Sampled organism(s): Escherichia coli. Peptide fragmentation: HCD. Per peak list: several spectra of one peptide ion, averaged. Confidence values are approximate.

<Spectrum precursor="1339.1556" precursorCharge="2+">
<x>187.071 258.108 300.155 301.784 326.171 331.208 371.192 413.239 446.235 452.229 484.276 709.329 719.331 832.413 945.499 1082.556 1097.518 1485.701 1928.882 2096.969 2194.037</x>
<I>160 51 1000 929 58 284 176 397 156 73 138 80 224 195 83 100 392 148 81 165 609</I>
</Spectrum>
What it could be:
- DALLAPPAWQEGGSMAHLLGTDDVGR | firm
Modifications: none
Molecular formula: C116H181N33O38S
Matched intensity: 79%
Bond coverage: 13 of 25
Source protein: Dipeptide transport system permease protein DppC (dppC, P0AEG1)
Location: 63-88
Protein's organism: Escherichia coli
Assigned peaks: 300.155 b3+; 2194.037 y21+; 413.239 b4+; 1097.518 y21++; 331.208 y3+; 719.331 y7+; 832.413 y8+; 2096.969 y20+; 187.071 b2+; 446.235 y4+; 1485.701 y15+; 484.276 b5+; 1082.556 y10+; 945.499 y9+; 1928.882 y18+; 709.329 PPAWQE internal; 452.229 PPAW internal; 258.108 QE internal